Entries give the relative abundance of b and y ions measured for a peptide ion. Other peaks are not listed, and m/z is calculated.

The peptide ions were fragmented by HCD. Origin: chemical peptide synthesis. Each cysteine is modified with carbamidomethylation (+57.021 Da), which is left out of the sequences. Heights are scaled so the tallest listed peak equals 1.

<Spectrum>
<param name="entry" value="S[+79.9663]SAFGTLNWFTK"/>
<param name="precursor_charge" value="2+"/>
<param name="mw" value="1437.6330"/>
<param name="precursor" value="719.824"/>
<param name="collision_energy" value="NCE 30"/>
<masses>147.113 248.160 255.038 326.075 395.229 557.290 581.308 695.351 808.435 909.483 966.504 1113.573 1184.610</masses>
<heights>0.090 0.150 0.130 0.570 0.150 0.060 0.120 0.190 0.180 0.180 0.940 1.000 0.050</heights>
<assignment>"y1" "y2" "b2" "b3" "y3" "y9^2" "y4" "y5" "y6" "y7" "y8" "y9" "y10"</assignment>
</Spectrum>

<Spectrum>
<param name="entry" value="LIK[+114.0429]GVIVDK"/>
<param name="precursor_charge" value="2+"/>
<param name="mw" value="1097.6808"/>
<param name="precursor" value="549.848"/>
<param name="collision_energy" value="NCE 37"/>
<masses>147.113 227.175 262.140 361.208 436.764 469.313 474.292 493.306 573.361 625.403 630.382 738.487 872.520 985.604</masses>
<heights>0.610 0.170 0.760 0.380 0.110 0.190 0.420 0.200 0.100 0.190 0.980 0.040 1.000 0.150</heights>
<assignment>"y1" "b2" "y2" "y3" "y7^2" "b3" "y4" "y8^2" "y5" "b5" "y6" "b6" "y7" "y8"</assignment>
</Spectrum>

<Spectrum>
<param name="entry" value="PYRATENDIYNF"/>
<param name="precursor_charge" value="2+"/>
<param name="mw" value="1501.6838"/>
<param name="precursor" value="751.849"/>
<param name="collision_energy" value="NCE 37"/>
<masses>166.086 261.123 280.129 359.680 416.701 417.224 474.215 488.262 589.309 718.352 832.395 947.422 1060.506 1223.569</masses>
<heights>0.060 0.010 0.060 0.020 0.040 0.050 0.290 0.010 0.040 0.070 0.050 1.000 0.120 0.020</heights>
<assignment>"y1" "b2" "y2" "b6^2" "b7^2" "b3" "b8^2" "b4" "b5" "b6" "b7" "b8" "b9" "b10"</assignment>
</Spectrum>

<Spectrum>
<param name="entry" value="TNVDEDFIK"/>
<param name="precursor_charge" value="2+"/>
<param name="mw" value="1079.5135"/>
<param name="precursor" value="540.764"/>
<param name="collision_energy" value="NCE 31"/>
<masses>147.113 216.098 260.197 315.166 407.265 430.193 522.292 651.335 766.362 865.430 979.473</masses>
<heights>0.200 1.000 0.150 0.070 0.160 0.010 0.150 0.420 0.920 0.820 0.120</heights>
<assignment>"y1" "b2" "y2" "b3" "y3" "b4" "y4" "y5" "y6" "y7" "y8"</assignment>
</Spectrum>